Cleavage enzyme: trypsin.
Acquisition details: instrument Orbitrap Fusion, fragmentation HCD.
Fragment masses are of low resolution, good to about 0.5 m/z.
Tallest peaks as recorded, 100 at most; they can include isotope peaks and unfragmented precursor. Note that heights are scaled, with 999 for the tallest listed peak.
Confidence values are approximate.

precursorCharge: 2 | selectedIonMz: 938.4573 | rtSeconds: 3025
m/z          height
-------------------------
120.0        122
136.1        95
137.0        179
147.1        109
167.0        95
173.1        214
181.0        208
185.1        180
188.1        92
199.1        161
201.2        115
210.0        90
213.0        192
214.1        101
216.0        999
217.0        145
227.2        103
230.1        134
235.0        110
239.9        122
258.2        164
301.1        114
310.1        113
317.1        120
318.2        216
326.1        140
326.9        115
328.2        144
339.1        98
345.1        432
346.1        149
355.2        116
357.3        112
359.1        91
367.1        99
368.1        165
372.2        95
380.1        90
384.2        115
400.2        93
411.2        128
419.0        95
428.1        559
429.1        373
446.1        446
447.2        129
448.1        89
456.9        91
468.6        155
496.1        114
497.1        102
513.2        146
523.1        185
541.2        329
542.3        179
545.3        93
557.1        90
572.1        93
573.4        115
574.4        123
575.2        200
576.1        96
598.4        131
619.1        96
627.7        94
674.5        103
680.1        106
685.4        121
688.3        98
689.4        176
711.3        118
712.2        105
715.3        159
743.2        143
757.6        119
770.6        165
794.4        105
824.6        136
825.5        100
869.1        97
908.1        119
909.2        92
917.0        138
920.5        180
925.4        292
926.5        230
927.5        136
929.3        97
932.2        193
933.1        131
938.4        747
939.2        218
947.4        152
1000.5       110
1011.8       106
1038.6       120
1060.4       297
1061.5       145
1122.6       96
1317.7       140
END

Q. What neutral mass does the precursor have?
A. Neutral mass = 2 × (m/z − 1.00728) = 1874.900 Da.

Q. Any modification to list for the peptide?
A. Yes. On the peptide: a heavy SILAC label on K16.

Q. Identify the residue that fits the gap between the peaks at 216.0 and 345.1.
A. Here the gap is 129.1, a match for glutamate (E) with its residue mass of 129.0.

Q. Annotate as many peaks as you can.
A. y2+ +YK(+8) at 318.2, y4+ +EQ at 575.2, y5+ +I at 688.3, y8+ +NEE at 1060.4, y11+ +GSL at 1317.7, b2+ +SQ at 216.0, b3+ +E at 345.1, y1-H2O+ at 137.0, b5-H2O+ at 541.2, a3+ at 317.1, y3-H2O+ or b4-H2O+ at 428.1, b4+ or y3+ at 446.1, immonium Y at 136.1, y4+ isotope at 576.1, y8+ isotope at 1061.5

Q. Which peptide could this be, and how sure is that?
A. SQETIGSLNEEIEQYK(+8)
Confidence in the match: high
Other possibilities: SQETIGSLNEEIQEYK(+8) (very low)
These differ by one swap of neighbours.

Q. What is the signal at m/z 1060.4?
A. Identity of m/z 1060.4: y8+ - the last 8 residues (NEEIEQYK), charge 1+.

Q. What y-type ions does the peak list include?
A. y2, y4, y5, y8 and y11.